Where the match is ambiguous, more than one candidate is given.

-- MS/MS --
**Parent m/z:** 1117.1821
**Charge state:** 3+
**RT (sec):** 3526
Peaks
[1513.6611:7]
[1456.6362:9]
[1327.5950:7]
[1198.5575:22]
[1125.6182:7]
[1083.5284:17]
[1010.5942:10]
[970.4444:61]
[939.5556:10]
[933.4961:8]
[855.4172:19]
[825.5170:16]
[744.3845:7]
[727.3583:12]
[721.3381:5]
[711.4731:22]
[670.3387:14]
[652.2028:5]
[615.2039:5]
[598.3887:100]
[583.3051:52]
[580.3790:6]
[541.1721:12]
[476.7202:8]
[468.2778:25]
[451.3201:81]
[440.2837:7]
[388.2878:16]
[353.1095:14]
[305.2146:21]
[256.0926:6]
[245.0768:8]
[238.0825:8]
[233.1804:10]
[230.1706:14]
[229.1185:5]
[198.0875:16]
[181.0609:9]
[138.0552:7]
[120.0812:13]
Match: [+304.2071]-YDSGQDLDEEGMNM[+15.9949]GDFDANNIFK[+304.2071] (55%); or [+304.2071]-YDSGQDLDEEGM[+15.9949]NMGDFDANNIFK[+304.2071] (40%)
Same sequence; the site is what is uncertain.
Protein match: DnaJ homolog subfamily C member 7 (Dnajc7, A0A0G2K435)
Location: 532-555
Observed mass: 3348.524 Da
Peak labels, assuming the first: 451.3201 = y1 +K[+304.2071], 598.3887 = y2 +F, 711.4731 = y3 +I, 825.5170 = y4 +N, 939.5556 = y5 +N, 1010.5942 = y6 +A, 1125.6182 = y7 +D, 468.2778 = b1 +[+304.2071]-Y, 583.3051 = b2 +D, 670.3387 = b3 +S, 727.3583 = b4 +G, 855.4172 = b5 +Q, 970.4444 = b6 +D, 1083.5284 = b7 +L, 1198.5575 = b8 +D, 1327.5950 = b9 +E, 1456.6362 = b10 +E, 1513.6611 = b11 +G, 580.3790 = y2-H2O, 440.2837 = a1, 229.1185 = DL internal, 245.0768 = DE internal, 120.0812 = immonium F, 305.2146 = whole tag

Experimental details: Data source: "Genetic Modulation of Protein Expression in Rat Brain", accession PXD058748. Species: Rattus norvegicus. Protein cleavage by trypsin. Run on Orbitrap Fusion, fragmented with HCD.